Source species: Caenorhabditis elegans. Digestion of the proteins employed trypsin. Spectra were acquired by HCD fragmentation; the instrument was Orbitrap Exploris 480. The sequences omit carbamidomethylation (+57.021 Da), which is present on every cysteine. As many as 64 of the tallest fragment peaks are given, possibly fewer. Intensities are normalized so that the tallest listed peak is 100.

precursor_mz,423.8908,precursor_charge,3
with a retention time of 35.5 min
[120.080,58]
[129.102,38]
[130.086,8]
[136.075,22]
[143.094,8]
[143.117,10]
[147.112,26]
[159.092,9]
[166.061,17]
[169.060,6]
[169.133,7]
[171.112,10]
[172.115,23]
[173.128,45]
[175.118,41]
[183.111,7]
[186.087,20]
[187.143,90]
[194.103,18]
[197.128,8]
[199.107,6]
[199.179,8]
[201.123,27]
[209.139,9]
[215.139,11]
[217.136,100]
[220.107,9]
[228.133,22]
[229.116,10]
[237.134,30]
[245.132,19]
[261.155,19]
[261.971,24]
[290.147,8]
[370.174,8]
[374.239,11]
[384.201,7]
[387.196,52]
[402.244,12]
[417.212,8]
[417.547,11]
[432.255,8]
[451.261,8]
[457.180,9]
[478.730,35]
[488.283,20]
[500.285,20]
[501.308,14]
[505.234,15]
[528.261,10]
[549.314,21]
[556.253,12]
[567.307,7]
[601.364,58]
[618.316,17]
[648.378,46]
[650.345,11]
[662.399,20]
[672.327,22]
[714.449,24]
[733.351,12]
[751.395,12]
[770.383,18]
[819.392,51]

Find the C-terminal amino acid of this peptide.
Arginine (R)

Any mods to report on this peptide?
No modifications to list.

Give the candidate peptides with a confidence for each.
TIVHFGDIPDR, 0.99

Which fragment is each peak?
- 120.080: F immonium
- 175.118: y1
- 187.143: a2
- 194.103: y3++
- 197.128: b2-H2O
- 201.123: internal-DI-CO
- 209.139: internal-VH-CO
- 215.139: b2
- 217.136: b4-H2O++
- 229.116: internal-DI
- 237.134: internal-VH
- 290.147: y2
- 370.174: y3-NH3
- 384.201: internal-VHF
- 387.196: y3
- 451.261: b4
- 457.180: internal-HFGD
- 478.730: y8++
- 500.285: y4
- 528.261: y9++
- 672.327: y6
- 770.383: b7
- 819.392: y7

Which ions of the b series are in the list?
b2, b4 and b7.

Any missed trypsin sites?
There are none.